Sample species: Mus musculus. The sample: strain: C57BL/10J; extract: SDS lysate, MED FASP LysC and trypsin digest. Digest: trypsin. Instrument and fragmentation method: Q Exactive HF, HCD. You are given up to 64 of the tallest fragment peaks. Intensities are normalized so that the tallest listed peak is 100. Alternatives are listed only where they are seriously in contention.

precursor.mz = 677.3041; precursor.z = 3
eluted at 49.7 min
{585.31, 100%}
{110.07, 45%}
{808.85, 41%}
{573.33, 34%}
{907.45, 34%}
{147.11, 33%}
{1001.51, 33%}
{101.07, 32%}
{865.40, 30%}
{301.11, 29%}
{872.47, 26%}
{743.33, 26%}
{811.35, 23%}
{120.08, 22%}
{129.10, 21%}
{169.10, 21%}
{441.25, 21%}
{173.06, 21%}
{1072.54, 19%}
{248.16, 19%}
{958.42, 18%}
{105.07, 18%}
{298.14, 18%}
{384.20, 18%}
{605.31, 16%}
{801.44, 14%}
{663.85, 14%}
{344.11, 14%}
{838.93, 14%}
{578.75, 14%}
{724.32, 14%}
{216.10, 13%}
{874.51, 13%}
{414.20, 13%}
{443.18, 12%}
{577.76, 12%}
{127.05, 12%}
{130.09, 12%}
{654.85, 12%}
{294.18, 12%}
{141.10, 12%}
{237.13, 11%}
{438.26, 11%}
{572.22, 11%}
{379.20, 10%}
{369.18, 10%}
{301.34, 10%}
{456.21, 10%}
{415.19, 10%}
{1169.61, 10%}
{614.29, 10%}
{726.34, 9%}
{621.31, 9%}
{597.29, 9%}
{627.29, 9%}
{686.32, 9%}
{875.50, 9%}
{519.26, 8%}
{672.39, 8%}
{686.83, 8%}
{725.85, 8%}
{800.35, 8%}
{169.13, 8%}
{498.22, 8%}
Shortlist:
#1 GDQLMNRQEFSSEEMTK: 0.99
Modifications: none
Formula: C82H132N24O32S2
Calculated monoisotopic mass: 2028.8881 Da
Precursor mass error: +1.2 ppm
Backbone bonds with an ion: 11 of 16
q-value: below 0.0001
Precursor neutral mass: 2028.890 Da
Identified fragments: 101.07 immonium Q, 120.08 immonium F, 129.10 y1-H2O, 130.09 y1-NH3, 147.11 y1, 173.06 b2, 248.16 y2, 301.11 b3, 379.20 y3, 414.20 b4, 686.32 y11^2, 724.32 y6, 743.33 y12^2, 800.35 y13-NH3^2, 808.85 y13^2, 811.35 y7, 865.40 y14^2, 958.42 y8